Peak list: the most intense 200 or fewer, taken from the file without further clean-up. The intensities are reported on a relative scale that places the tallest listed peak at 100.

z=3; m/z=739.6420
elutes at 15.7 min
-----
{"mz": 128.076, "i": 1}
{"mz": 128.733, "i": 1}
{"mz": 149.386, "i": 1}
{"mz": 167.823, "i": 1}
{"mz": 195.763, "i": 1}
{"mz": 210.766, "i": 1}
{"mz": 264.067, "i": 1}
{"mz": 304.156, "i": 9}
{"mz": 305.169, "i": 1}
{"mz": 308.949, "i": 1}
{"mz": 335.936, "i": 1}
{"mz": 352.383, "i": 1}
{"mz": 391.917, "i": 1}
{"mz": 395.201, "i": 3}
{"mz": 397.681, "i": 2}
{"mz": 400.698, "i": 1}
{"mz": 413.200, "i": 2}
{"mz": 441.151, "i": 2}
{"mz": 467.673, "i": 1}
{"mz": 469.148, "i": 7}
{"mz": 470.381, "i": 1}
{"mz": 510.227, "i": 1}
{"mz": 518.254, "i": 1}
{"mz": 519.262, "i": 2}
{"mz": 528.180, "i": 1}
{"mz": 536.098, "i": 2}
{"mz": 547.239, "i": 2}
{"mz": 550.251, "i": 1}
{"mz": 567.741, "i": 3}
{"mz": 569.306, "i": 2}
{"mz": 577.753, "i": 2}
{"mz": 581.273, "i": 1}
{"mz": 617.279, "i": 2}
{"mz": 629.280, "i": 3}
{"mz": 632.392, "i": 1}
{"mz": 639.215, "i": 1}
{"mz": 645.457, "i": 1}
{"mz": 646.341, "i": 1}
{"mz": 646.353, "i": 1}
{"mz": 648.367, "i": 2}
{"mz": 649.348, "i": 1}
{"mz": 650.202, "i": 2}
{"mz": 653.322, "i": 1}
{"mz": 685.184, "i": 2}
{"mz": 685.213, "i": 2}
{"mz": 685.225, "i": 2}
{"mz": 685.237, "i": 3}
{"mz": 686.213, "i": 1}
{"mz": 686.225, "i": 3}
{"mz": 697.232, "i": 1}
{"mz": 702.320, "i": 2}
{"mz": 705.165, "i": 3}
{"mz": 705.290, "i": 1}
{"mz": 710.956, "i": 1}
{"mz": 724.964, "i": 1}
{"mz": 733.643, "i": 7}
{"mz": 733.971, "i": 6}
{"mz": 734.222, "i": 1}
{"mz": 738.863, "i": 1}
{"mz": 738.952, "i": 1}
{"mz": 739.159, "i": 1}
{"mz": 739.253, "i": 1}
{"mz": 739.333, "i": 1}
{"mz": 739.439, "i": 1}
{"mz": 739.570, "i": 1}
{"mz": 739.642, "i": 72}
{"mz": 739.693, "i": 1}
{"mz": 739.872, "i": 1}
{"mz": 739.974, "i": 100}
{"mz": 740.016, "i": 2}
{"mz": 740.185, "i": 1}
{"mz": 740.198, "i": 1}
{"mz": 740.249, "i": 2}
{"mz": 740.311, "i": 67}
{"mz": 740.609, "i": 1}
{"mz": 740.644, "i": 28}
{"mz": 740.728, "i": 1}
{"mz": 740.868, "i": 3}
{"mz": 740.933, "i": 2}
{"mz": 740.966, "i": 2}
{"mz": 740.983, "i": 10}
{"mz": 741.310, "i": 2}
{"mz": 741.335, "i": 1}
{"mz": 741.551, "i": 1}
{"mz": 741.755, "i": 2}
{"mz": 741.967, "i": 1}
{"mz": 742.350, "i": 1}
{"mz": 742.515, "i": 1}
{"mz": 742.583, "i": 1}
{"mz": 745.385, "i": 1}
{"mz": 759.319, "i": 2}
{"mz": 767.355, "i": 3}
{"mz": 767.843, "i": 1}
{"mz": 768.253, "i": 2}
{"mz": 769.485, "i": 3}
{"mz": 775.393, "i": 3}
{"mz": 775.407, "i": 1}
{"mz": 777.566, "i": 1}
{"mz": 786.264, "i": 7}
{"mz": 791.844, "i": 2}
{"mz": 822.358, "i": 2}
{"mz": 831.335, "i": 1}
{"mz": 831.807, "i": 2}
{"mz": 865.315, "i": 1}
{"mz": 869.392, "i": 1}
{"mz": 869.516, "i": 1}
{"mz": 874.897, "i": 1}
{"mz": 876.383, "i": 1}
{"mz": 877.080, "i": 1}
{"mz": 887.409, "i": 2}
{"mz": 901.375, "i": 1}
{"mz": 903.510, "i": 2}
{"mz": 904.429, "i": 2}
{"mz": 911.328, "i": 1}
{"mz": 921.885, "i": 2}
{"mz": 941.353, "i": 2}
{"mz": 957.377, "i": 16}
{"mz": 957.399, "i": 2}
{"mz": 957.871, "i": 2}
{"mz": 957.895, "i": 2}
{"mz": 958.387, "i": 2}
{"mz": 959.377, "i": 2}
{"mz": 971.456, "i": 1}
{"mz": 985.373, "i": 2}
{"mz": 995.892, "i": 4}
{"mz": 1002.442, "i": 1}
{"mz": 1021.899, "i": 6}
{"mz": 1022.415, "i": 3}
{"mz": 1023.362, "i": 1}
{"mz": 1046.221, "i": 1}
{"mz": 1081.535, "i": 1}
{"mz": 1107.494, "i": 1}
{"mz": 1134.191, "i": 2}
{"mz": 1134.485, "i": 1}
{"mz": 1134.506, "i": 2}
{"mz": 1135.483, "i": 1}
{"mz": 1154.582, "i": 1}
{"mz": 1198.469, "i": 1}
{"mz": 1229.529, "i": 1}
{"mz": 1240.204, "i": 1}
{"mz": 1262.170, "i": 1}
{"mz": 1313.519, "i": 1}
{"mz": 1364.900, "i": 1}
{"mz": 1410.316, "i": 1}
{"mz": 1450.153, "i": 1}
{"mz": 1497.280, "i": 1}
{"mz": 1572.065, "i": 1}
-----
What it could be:
1) C[Pyro-carbamidomethyl]TSHSETPTVDDEEKVDER, probability 0.70
Fragment matches: 304.156: y_2, 413.200: internal PTVD, 441.151: a_4, 469.148: b_4, 510.227: y_8++, 518.254: y_4, 567.741: y_9++, 617.279: y_10++, 629.280: y_16+++, 646.353: y_5, 685.225: b_6, 733.643: p-H2O+++, 733.971: p-H2O+++ isotope, 739.642: p+++, 739.974: p+++ isotope, 768.253: b_7-H2O, 775.393: y_6, 786.264: b_7, 822.358: y_14-H2O++, 865.315: b_8-H2O, 874.897: y_15++, 887.409: y_7-NH3, 904.429: y_7, 957.399: b_17++, 957.895: b_17++ isotope, 1002.442: y_8-NH3, 1021.899: b_18++, 1134.485: y_9, 1135.483: y_9 isotope, 1198.469: b_11

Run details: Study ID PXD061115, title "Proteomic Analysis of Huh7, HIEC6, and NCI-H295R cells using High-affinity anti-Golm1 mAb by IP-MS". Derived from Homo sapiens. Sample conditions: strain: NCI-H295R; treatment: control IgG pull-down; extract: immunoprecipitation. The protease used was trypsin. Mass spectrometer used: Bruker Daltonics timsTOF series.